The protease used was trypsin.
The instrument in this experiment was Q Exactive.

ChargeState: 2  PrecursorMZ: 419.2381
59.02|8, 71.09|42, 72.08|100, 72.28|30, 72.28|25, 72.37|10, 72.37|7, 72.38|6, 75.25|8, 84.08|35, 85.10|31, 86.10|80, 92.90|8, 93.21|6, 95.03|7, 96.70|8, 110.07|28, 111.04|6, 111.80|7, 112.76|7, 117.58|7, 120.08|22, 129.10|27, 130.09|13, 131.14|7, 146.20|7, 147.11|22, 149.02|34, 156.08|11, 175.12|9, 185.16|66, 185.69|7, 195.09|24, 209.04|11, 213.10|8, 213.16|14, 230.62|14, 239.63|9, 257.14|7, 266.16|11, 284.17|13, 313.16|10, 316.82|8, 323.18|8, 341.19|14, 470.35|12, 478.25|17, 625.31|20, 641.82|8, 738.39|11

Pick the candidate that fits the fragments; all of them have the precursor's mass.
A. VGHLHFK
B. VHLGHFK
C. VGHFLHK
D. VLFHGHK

(D)

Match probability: 99%
Peak annotations: 72.08 imm V | 86.10 imm L/I | 185.16 a2 | 84.08 imm K-NH3 | 110.07 imm H | 129.10 y1-H2O | 195.09 HG internal | 147.11 y1 | 120.08 imm F | 625.31 y5 | 478.25 y4 | 341.19 y3 | 213.16 b2 | 284.17 y2 | 130.09 y1-NH3 | 266.16 y2-H2O | 313.16 y5^2+ | 239.63 y4^2+ | 323.18 y3-H2O